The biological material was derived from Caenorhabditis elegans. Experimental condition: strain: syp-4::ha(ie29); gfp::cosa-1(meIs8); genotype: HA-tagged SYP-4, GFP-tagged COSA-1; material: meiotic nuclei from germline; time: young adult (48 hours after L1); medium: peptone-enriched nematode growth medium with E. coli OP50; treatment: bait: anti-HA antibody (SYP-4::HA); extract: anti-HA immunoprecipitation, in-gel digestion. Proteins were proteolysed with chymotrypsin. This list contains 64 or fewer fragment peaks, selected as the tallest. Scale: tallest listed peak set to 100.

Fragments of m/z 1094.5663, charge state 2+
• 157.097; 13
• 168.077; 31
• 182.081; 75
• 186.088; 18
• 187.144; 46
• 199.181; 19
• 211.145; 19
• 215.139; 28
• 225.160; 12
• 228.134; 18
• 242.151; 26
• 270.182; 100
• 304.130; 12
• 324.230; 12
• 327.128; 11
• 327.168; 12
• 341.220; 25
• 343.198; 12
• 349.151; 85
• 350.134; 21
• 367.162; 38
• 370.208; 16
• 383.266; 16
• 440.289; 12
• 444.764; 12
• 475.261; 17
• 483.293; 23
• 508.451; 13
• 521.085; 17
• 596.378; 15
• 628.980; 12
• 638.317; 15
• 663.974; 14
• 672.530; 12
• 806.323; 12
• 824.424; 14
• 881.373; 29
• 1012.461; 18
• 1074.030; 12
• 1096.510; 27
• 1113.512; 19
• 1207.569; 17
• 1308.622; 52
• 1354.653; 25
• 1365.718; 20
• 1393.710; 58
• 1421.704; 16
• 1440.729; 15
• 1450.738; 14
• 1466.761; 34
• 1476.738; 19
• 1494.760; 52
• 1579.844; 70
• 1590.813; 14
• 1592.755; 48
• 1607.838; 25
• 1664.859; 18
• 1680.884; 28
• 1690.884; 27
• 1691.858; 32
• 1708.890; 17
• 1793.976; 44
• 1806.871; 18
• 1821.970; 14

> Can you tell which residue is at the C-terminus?
Tyrosine, symbol Y.

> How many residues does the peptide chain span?
Length: 20 residues.

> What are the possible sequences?
GVIINVPREDGNETITIQGY
Conf.: 99%
Other contenders: nothing close

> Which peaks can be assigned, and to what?
157.097 b2+; 182.081 y1+; 270.182 b3+; 341.220 internal IIN; 343.198 internal TIQ; 349.151 y3-H2O+; 350.134 y3-NH3+; 367.162 y3+; 383.266 b4+; 440.289 internal VIIN; 596.378 b6+; 1365.718 a13+; 1393.710 b13+; 1466.761 a14+; 1476.738 b14-H2O+; 1494.760 b14+; 1579.844 a15+; 1590.813 b15-NH3+; 1592.755 y14+; 1607.838 b15+; 1680.884 a16+; 1690.884 b16-H2O+; 1691.858 b16-NH3+; 1708.890 b16+; 1793.976 a17+; 1821.970 b17+

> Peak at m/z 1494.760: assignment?
mz=1494.760; ion=b14+; description=the first 14 residues (GVIINVPREDGNET), charge 1+

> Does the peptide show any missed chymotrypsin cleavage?
None.

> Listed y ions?
y1, y3 and y14.